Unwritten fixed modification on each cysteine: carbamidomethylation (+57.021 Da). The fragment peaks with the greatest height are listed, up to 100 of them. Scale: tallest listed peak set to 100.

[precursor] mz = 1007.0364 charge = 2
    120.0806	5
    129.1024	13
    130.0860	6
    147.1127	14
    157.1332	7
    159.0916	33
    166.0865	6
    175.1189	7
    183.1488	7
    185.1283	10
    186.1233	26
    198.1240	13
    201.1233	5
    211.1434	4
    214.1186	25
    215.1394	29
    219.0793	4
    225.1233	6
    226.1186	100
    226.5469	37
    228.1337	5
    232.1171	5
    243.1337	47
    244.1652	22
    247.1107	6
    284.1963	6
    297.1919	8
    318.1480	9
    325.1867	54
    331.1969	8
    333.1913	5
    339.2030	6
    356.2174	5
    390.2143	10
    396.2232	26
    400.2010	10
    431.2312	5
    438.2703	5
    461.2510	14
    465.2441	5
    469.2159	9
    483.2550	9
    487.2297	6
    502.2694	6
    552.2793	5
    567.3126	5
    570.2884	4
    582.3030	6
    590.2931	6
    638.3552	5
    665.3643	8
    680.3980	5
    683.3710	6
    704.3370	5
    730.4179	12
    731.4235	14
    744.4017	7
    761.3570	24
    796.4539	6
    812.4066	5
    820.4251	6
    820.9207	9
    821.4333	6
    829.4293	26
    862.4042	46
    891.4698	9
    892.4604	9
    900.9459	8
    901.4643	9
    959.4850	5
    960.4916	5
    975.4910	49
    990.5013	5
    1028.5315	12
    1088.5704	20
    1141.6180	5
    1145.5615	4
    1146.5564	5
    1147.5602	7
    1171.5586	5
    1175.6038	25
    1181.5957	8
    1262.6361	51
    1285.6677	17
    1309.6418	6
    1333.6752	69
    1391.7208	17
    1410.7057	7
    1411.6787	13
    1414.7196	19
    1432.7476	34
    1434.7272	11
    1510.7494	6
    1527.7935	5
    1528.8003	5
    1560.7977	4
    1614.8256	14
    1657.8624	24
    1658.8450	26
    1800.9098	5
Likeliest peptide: ELLPQVASSIITGNEAGWK, very high, 99%
PTMs: none
Molecular formula: C90H145N23O29
Matched intensity: 61%
Taxon: Fervidobacterium pennivorans
Observed mass: 2012.058 Da
Stretches of unproven order: E1-L2
Ions assigned: int. PQ at 226.1186 | y13 at 1333.6752 | int. PQV at 325.1867 | y12 at 1262.6361 | y9 at 975.4910 | b2 at 243.1337 | y8 at 862.4042 | y14 at 1432.7476 | W immonium at 159.0916 | a2 at 215.1394 | y16(2+) at 829.4293 | int. PQVA at 396.2232 | y11 at 1175.6038 | y16 at 1657.8624 | y7 at 761.3570 | y10 at 1088.5704 | y14-18 at 1414.7196 | y4 at 461.2510 | y1 at 147.1127 | int. PQ-28 at 198.1240 | y1-18 at 129.1024 | y3 at 390.2143 | y16-17(2+) at 820.9207 | int. PQVAS at 483.2550 | int. LP-28 at 183.1488 | b8-17 at 821.4333 | b2-18 at 225.1233 | int. LPQ at 339.2030 | y16-18(2+) at 820.4251 | y5 at 590.2931 | y1-17 at 130.0860 | y6 at 704.3370 | b6 at 680.3980 | b3 at 356.2174 | int. QV at 228.1337 | y2 at 333.1913 | int. LPQV at 438.2703 | int. SI at 201.1233 | y15 at 1560.7977 | int. LP at 211.1434 | int. PQVASS at 570.2884
Likely co-fragmented peptide: AIVM(+15.99)AVTYWNDPEMLLK, charge 2, m/z 1005.51; its peaks: b2 at 185.1283 | b3 at 284.1963 | b4 at 431.2312 | b5 at 502.2694 | y6 at 730.4179 | y8 at 959.4850 | y9 at 1145.5615

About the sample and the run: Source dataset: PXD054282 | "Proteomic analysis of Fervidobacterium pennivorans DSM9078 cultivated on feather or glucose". Sampled organism(s): Fervidobacterium pennivorans DSM 9078. Proteolysis was carried out with trypsin. Spectrometer: Orbitrap Exploris 480.